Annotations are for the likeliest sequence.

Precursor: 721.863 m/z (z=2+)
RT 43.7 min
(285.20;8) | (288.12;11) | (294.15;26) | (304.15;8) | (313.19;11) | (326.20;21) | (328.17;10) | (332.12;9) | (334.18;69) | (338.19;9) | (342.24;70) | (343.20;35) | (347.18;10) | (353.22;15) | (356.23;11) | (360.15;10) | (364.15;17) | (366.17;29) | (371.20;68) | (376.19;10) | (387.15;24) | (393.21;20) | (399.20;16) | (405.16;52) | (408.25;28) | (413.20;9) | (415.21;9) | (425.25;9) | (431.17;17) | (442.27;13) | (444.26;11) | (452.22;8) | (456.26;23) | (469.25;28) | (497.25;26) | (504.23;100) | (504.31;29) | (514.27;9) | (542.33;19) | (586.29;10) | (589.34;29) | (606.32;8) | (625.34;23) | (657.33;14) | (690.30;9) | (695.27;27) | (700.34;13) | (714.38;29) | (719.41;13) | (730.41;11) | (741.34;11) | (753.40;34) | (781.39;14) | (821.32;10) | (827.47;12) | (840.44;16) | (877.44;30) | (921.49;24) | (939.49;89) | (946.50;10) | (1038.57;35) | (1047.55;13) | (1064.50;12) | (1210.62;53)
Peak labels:
mz,ion
405.16,y4
504.23,y5
946.50,y9
334.18,b3
497.25,b4
625.34,b5
753.40,b6
840.44,b7
939.49,b8
1038.57,b9
1210.62,b11
387.15,y4-18
921.49,b8-18
469.25,a4
What it could be:
* YGLYKQSVVGDVD, probability 99%
Elemental formula: C65H99N15O22
Matched intensity: 40%
Protein: Acyl-CoA-binding domain-containing protein 7 (Cadr_000026770, A0A5N4C4S9)
Position in protein: 30-42
Measured neutral mass: 1441.711 Da

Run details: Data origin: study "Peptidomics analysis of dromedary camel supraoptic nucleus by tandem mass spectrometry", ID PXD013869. The sample was taken from Camelus dromedarius. Sample conditions: run type: fraction series; material: supraoptic nucleus; setting: winter; extract: aqueous 2,5-dihydroxybenzoic acid extract, C18 HPLC fraction. Digestion protocol: none (no protease). The mass spectrometer used for acquisition was impact HD.